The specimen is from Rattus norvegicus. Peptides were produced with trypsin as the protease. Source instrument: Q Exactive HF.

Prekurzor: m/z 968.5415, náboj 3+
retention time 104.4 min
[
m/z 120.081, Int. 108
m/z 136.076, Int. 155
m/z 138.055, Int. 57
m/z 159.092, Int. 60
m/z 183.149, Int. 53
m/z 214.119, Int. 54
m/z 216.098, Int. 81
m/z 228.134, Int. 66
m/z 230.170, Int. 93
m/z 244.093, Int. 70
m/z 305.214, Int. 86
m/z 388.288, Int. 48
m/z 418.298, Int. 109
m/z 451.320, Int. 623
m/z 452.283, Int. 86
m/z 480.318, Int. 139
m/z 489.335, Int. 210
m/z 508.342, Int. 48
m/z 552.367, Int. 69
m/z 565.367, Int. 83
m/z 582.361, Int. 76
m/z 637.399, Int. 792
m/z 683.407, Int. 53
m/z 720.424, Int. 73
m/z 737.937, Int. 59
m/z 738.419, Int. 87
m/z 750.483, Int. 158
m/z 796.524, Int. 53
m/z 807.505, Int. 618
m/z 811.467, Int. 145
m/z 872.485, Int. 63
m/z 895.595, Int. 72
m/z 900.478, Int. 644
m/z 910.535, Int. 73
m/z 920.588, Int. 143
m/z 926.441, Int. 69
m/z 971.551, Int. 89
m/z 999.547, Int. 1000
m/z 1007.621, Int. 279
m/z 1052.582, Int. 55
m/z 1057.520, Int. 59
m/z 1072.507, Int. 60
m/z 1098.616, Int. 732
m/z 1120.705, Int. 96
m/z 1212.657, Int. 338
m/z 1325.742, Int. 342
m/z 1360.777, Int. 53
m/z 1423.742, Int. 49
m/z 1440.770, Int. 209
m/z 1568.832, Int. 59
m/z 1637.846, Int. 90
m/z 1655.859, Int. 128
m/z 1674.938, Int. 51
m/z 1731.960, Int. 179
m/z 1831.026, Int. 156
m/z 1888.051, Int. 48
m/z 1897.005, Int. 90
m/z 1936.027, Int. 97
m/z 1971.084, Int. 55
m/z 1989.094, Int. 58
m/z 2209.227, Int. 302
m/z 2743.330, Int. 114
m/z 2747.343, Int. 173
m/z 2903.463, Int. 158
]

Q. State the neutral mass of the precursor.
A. 2902.603 Da, from (m/z − 1.00728) × 3.

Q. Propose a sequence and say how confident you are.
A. (tmtpro)-FLGDYVVNLDQSQLSLGIWK(tmtpro) (99%)

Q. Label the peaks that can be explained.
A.
999.55  b6
637.40  y2
1098.62  b7
900.48  b5
451.32  y1
807.51  y4
1325.74  b9
1212.66  b8
1007.62  y6
1440.77  b10
750.48  y3
136.08  imm Y
920.59  y5
1655.86  b12
120.08  imm F
1120.71  y7
1897.01  b14
1637.85  b12-H2O
971.55  a6
452.28  b1
305.21  whole tag
565.37  b2
216.10  int. QS
244.09  int. DQ
228.13  int. NL
872.49  a5
159.09  imm W
1568.83  b11
214.12  int. VN
1674.94  y12-NH3
1423.74  b10-NH3
1888.05  y14-NH3